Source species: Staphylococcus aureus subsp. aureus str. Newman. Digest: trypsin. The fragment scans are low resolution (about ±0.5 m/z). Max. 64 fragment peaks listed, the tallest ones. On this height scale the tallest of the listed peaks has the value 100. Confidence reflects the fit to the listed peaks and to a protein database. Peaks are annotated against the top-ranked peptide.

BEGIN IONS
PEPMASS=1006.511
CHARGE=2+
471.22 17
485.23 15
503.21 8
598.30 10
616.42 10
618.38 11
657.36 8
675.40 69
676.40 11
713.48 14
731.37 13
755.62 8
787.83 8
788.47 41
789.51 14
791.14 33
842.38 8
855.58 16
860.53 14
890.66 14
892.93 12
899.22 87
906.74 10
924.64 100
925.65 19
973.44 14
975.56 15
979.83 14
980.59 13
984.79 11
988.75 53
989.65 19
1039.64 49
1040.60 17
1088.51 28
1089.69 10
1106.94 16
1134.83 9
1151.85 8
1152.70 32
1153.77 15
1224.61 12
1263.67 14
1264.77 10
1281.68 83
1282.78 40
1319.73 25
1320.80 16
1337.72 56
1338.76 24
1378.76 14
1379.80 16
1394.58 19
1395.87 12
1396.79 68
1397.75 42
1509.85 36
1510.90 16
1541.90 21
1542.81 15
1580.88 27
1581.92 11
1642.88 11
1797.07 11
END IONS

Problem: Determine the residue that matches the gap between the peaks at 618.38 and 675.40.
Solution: A gap of 57.02 fits glycine (G), residue mass 57.02.

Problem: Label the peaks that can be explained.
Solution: y4 471.22 | b5-H2O 485.23 | b5 503.21 | b6-H2O 598.30 | b6 616.42 | y5 618.38 | y6-H2O 657.36 | y6 675.40 | y6 isotope 676.40 | b7-H2O 713.48 | b7 731.37 | y13++ 755.62 | y7 788.47 | y7 isotope 789.51 | y14++ 791.14 | b8-H2O 842.38 | y15++ 855.58 | b8 860.53 | y16++ 899.22 | y8 924.64 | y8 isotope 925.65 | b9 973.44 | y9 1039.64 | y9 isotope 1040.60 | b10 1088.51 | b10 isotope 1089.69 | y10 1152.70 | y10 isotope 1153.77 | b11 1224.61 | y11 1281.68 | y11 isotope 1282.78 | b12-H2O 1319.73 | b12-H2O isotope 1320.80 | b12 1337.72 | b12 isotope 1338.76 | y12-H2O 1378.76 | b13 1394.58 | y12 1396.79 | y12 isotope 1397.75 | y13 1509.85 | y13 isotope 1510.90 | b14 1541.90 | b14 isotope 1542.81 | y14 1580.88 | y14 isotope 1581.92 | b15 1642.88 | y16 1797.07

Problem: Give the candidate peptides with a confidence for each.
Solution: SQSEALDELDK(+8.01)LGFTTNK(+8.01)
Estimated probability: 99%

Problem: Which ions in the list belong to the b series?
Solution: b5, b6, b7, b8, b9, b10, b11, b12, b13, b14 and b15.

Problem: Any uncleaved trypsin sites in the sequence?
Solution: The peptide contains none.

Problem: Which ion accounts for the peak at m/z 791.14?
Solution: mz=791.14; ion=y14++; description=the last 14 residues (ALDELDKLGFTTNK), charge 2+

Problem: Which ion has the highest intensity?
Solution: m/z 924.64 = y8; the last 8 residues (KLGFTTNK), charge 1+.